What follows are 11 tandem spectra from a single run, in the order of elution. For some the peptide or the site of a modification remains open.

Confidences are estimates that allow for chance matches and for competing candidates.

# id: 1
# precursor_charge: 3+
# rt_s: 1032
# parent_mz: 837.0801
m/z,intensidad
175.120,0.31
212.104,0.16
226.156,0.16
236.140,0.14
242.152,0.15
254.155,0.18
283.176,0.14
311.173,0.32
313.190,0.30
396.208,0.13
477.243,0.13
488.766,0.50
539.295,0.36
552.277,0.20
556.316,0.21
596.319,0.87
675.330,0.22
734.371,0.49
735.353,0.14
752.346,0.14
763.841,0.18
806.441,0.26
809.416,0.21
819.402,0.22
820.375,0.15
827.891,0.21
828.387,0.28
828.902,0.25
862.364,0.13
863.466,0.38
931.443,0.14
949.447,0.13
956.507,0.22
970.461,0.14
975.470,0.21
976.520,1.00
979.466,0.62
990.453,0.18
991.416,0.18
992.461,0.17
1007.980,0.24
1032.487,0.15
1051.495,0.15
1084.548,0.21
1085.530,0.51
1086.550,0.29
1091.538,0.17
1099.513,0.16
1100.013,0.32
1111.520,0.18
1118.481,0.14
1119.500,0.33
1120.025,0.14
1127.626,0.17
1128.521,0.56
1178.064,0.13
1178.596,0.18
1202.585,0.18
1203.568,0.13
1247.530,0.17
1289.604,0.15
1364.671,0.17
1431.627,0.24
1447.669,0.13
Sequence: GPVGPSGP(+15.99)P(+15.99)GKDGTSGHP(+15.99)GP(+15.99)IGPPGP(+15.99)R
Certainty: outside chance, 25%
Also possible: GPVGPSGP(+15.99)P(+15.99)GKDGTSGHP(+15.99)GP(+15.99)IGP(+15.99)PGPR, outside chance, 25%; GPVGPSGPP(+15.99)GKDGTSGHP(+15.99)GP(+15.99)IGP(+15.99)PGP(+15.99)R, outside chance, 5%; GPVGPSGP(+15.99)PGKDGTSGHP(+15.99)GP(+15.99)IGPP(+15.99)GP(+15.99)R, outside chance, 5%; something unlisted, uncertain, 40%
Peak labels for the leading candidate: 175.120 [y1]; 226.156 [a3]; 236.140 [b3-H2O]; 254.155 [b3]; 283.176 [a4]; 311.173 [b4]; 477.243 [b6-H2O]; 539.295 [y5]; 552.277 [b7]; 596.319 [y6]; 828.902 [y17-H2O^2]; 970.461 [y20-H2O^2]; 979.466 [y20^2]; 1007.980 [y21^2]; 1051.495 [y22^2]; 1100.013 [y23^2]; 1111.520 [b25^2]; 1120.025 [y24-NH3^2]; 1128.521 [y24^2]; 1178.064 [y25^2]

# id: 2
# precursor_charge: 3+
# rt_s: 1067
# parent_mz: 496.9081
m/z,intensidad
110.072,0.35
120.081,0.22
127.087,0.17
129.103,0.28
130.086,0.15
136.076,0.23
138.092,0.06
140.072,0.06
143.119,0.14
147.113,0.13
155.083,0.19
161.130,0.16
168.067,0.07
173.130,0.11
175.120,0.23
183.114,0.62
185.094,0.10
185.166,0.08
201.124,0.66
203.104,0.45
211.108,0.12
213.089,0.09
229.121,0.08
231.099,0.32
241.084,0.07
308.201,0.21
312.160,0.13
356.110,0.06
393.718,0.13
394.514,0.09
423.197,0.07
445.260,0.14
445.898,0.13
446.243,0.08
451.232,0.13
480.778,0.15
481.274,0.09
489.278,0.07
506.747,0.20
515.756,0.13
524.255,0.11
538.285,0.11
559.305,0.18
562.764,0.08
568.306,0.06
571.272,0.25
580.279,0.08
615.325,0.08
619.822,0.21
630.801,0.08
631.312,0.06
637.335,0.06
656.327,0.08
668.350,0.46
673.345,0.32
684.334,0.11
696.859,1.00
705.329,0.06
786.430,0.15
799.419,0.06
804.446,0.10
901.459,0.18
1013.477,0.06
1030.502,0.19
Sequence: unassigned

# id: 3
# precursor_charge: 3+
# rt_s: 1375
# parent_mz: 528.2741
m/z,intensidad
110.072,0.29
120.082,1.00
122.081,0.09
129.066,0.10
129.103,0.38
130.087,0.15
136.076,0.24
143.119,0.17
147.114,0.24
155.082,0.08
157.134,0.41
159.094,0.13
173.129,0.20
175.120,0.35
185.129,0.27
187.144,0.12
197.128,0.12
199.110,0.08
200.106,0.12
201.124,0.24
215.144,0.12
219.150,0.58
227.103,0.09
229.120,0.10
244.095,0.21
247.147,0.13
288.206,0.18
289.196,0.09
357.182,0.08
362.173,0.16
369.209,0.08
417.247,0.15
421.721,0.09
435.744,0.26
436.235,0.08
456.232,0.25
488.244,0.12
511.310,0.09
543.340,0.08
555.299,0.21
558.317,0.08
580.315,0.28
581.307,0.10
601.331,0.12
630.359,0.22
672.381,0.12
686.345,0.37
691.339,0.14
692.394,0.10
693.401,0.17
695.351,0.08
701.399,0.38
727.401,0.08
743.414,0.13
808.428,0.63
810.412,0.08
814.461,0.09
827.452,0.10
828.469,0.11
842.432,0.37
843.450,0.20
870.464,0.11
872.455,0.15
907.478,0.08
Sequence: LAQANGWGVMVSH(+57.02)R
Certainty: uncertain, 40%
Also possible: something unlisted, uncertain, 60%
Peak labels: 110.072 [Imm-H]; 157.134 [a2]; 159.094 [Imm-W]; 175.120 [y1]; 185.129 [b2]; 421.721 [y7^2]; 456.232 [y3]; 555.299 [b6]; 686.345 [y5]; 691.339 [y12-NH3^2]; 842.432 [y7]

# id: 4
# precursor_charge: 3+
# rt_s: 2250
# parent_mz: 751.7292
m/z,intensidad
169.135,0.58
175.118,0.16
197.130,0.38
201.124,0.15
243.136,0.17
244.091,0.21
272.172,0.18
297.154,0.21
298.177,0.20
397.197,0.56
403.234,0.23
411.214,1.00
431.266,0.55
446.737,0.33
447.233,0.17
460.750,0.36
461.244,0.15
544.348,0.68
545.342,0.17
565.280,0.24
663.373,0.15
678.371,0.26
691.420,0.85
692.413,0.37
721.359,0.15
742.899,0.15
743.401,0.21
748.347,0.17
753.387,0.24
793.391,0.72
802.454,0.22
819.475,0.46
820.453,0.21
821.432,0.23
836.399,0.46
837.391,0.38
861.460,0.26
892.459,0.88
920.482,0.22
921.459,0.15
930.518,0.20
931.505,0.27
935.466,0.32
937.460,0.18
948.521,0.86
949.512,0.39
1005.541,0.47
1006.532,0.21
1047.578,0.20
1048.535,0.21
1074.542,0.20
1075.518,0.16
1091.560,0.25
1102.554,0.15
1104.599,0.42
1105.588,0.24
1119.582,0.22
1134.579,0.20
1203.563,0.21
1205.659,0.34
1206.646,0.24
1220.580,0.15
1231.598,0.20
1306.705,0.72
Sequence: LGEHNIEVLEGNE(+14.02)QFINAAK(+14.02)
Certainty: outside chance, 25%
Also possible: LGEHNIEVLE(+14.02)GNE(+14.02)QFINAAK, outside chance, 15%; something unlisted, uncertain, 60%
Peak labels for the leading candidate: 397.197 [b7^2]; 403.234 [y7^2]; 446.737 [b8^2]; 793.391 [b7]; 892.459 [b8]; 930.518 [y8-H2O]; 931.505 [y8-NH3]; 948.521 [y8]; 1005.541 [b9]; 1102.554 [y10-NH3]; 1119.582 [y10]; 1134.579 [b10]; 1231.598 [y11-NH3]

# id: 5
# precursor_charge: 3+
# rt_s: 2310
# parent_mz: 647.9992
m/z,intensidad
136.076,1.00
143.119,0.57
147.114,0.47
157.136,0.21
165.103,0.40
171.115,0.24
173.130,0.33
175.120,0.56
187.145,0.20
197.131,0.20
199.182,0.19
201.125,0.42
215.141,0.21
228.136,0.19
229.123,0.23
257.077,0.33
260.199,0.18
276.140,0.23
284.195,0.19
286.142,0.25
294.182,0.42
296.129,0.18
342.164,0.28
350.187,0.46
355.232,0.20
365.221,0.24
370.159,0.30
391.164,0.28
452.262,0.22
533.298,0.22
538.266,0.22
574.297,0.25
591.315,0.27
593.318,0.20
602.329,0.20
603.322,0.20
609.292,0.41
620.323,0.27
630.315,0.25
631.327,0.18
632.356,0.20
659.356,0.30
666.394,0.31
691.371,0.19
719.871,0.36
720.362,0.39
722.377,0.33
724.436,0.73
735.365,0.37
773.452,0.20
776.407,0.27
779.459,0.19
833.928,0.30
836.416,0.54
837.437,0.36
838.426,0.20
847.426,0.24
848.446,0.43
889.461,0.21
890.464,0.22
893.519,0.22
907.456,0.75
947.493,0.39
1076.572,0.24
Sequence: FQDLGAAYEVLSDSEK(+14.02)R
Certainty: favoured, 65%
Also possible: FQDLGAAYEVLSDSE(+14.02)KR, outside chance, 25%; something unlisted, outside chance, 10%
Source protein: DnaJ homolog subfamily B member 11 (DNAJB11, Q9UBS4)
Location: 67-83
Peak labels for the leading candidate: 136.076 [Imm-Y]; 175.120 [y1]; 276.140 [b2]; 286.142 [internal DLG]; 391.164 [b3]; 533.298 [y4]; 620.323 [y10^2]; 630.315 [y5-H2O]; 719.871 [y13^2]; 735.365 [y6]; 776.407 [y14^2]; 833.928 [y15^2]; 848.446 [y7]; 1076.572 [y9]

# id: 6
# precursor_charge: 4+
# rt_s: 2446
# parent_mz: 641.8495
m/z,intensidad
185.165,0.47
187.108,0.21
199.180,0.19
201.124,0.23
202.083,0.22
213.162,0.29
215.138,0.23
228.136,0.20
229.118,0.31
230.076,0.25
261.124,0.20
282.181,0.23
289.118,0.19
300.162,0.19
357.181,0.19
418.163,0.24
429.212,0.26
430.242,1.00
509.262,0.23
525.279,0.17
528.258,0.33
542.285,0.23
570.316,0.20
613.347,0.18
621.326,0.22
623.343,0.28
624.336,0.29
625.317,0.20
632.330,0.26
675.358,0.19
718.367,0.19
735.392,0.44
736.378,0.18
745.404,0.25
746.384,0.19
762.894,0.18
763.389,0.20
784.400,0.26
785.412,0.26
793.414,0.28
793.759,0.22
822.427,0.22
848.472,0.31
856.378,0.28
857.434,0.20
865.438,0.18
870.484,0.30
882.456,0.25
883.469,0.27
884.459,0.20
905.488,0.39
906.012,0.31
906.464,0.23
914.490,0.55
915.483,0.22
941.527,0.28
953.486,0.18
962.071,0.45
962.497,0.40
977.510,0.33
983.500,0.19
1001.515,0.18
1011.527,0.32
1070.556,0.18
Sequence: no confident match

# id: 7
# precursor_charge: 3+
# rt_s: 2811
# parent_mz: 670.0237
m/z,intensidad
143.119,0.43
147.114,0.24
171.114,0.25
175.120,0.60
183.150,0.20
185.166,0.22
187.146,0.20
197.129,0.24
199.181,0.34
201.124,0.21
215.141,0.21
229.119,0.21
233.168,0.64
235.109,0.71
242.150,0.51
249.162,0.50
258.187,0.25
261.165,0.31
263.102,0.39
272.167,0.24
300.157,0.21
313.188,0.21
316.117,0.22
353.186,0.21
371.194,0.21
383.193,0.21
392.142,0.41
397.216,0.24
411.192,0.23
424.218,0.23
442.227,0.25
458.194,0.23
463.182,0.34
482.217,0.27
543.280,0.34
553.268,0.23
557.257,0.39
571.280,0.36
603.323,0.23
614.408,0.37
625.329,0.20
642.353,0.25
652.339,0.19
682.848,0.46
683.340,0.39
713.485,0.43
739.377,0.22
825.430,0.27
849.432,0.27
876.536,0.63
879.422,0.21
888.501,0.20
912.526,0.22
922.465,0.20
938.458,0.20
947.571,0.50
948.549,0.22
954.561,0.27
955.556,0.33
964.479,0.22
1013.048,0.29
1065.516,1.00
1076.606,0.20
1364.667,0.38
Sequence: LFVGNLPTDITEEDFK(+14.02)R
Certainty: outside chance, 20%
Also possible: LFVGNLPTDITEE(+14.02)DFKR, outside chance, 5%; LFVGNLPTDITE(+14.02)EDFKR, outside chance, 5%; LFVGNLPTDITEED(+14.02)FKR, outside chance, 5%; something unlisted, favoured, 65%
Peak labels for the leading candidate: 175.120 [y1]; 233.168 [a2]; 682.848 [y11^2]; 739.377 [y12^2]; 938.458 [y7]; 1364.667 [y11]

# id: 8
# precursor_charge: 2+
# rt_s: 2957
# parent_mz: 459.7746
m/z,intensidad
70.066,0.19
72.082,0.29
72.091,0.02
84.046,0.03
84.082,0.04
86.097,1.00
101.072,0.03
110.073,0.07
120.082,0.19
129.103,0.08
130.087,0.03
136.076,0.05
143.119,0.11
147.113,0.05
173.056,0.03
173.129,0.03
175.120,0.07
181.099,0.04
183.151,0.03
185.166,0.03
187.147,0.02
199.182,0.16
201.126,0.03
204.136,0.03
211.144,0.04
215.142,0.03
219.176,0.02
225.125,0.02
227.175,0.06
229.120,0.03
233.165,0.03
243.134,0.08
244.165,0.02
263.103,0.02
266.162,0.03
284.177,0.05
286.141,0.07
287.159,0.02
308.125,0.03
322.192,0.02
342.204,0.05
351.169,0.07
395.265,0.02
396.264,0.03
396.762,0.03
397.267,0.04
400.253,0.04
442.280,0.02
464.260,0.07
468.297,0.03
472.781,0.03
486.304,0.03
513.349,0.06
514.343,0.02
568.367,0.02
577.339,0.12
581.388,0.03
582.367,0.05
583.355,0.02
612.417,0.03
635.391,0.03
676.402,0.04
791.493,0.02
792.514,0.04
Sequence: (+27.99)-TLVLLM(+15.99)GK
Certainty: probable, 90%
Backbone bonds with an ion: 6 of 7
Source protein: Profilin-1 (PFN1, P07737)
Location: 109-116
Peak labels: 72.082 [Imm-V]; 84.082 [Imm-K-NH3]; 86.097 [Imm-L/I]; 129.103 [y1-H2O]; 130.087 [y1-NH3]; 147.113 [y1]; 199.182 [internal LL-CO]; 204.136 [y2]; 215.142 [a2]; 225.125 [b2-H2O]; 227.175 [internal LL]; 243.134 [b2]; 342.204 [b3]; 351.169 [y3]; 400.253 [y4-CH4SO]; 464.260 [y4]; 568.367 [b5]; 577.339 [y5]; 676.402 [y6]

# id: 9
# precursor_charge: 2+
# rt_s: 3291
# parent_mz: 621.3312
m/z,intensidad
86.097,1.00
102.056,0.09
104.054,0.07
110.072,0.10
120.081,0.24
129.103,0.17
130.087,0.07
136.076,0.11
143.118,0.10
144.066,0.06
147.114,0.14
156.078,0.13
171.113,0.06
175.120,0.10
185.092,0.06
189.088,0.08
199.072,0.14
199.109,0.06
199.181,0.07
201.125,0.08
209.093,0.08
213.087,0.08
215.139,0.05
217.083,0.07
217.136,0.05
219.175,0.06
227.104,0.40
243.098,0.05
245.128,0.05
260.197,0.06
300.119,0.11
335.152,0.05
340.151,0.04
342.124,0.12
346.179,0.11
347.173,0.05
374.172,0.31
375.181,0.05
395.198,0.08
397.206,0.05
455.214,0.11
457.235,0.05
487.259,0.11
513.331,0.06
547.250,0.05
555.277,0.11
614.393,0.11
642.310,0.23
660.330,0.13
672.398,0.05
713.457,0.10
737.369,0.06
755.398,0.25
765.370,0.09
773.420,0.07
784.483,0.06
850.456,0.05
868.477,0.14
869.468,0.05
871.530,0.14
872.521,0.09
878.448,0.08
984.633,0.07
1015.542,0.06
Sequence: (+27.99)-TPFLLSGTSYK
Certainty: probable, 85%
Also possible: something unlisted, outside chance, 15%
Backbone bonds with an ion: 7 of 10
Source protein: Trifunctional enzyme subunit beta, mitochondrial (HADHB, P55084)
Location: 62-72
Peak labels: 86.097 [Imm-L/I]; 102.056 [a1]; 120.081 [Imm-F]; 129.103 [y1-H2O]; 130.087 [y1-NH3]; 136.076 [Imm-Y]; 147.114 [y1]; 189.088 [internal TS]; 199.109 [a2]; 201.125 [internal LS]; 209.093 [b2-H2O]; 227.104 [b2]; 245.128 [internal PF]; 346.179 [a3]; 374.172 [b3]; 397.206 [y3]; 487.259 [b4]; 555.277 [y5]; 642.310 [y6]; 737.369 [y7-H2O]; 755.398 [y7]; 850.456 [y8-H2O]; 868.477 [y8]; 1015.542 [y9]

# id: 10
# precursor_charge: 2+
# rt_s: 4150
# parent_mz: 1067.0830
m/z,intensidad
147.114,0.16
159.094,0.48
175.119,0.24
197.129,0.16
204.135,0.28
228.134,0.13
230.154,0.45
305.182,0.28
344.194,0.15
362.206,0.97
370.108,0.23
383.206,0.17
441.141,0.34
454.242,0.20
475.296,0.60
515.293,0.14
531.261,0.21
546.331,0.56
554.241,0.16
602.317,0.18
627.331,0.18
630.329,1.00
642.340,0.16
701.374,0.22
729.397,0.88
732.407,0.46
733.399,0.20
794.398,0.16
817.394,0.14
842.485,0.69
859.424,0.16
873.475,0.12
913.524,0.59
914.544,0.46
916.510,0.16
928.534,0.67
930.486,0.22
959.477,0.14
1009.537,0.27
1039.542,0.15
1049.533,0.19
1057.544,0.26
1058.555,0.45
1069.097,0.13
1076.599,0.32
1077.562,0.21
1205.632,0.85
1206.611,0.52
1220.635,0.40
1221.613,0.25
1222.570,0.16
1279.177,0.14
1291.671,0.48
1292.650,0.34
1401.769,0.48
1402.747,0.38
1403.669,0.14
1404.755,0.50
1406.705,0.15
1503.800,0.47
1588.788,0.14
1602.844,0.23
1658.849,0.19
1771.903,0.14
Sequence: DWSK(+14.02)VVLAYEPVWAIGTGK
Certainty: favoured, 80%
Also possible: D(+14.02)WSKVVLAYEPVWAIGTGK, outside chance, 5%; something unlisted, outside chance, 15%
Source protein: Triosephosphate isomerase (TPI1, P60174)
Location: 157-175
Peak labels for the leading candidate: 147.114 [y1]; 159.094 [Imm-W]; 197.129 [internal PV]; 204.135 [y2]; 305.182 [y3]; 344.194 [y4-H2O]; 362.206 [y4]; 475.296 [y5]; 531.261 [b4]; 546.331 [y6]; 602.317 [y11-NH3^2]; 630.329 [b5]; 701.374 [b12^2]; 729.397 [b6]; 732.407 [y7]; 794.398 [b13^2]; 842.485 [b7]; 913.524 [b8]; 916.510 [y17^2]; 928.534 [y9]; 1039.542 [y10-H2O]; 1058.555 [precursor-NH3^2]; 1076.599 [b9]; 1205.632 [b10]; 1220.635 [y11]; 1291.671 [y12]; 1401.769 [b12]; 1404.755 [y13]; 1503.800 [y14]; 1658.849 [b14]

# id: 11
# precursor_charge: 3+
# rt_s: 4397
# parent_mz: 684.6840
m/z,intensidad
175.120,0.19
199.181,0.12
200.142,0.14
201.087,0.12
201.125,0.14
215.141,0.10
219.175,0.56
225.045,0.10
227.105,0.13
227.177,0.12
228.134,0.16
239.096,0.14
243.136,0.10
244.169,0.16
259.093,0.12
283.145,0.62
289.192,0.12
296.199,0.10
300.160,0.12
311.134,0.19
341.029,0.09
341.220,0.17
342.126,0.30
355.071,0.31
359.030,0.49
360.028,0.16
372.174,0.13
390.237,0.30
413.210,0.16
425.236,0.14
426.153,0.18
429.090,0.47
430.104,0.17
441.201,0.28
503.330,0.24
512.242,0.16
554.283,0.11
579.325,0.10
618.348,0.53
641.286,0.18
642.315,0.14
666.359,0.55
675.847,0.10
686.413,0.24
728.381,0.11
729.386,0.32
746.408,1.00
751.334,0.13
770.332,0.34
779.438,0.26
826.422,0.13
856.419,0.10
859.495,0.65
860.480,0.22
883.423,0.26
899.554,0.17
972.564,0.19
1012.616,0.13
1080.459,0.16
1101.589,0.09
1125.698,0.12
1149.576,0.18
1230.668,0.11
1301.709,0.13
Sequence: no reliable match

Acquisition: Biological source: Homo sapiens. Recorded for this sample: material: kidney biopsy, formalin-fixed paraffin-embedded; clinical group: focal segmental glomerulosclerosis (children). Proteins were cut into peptides with trypsin. Acquired on Q Exactive HF with HCD.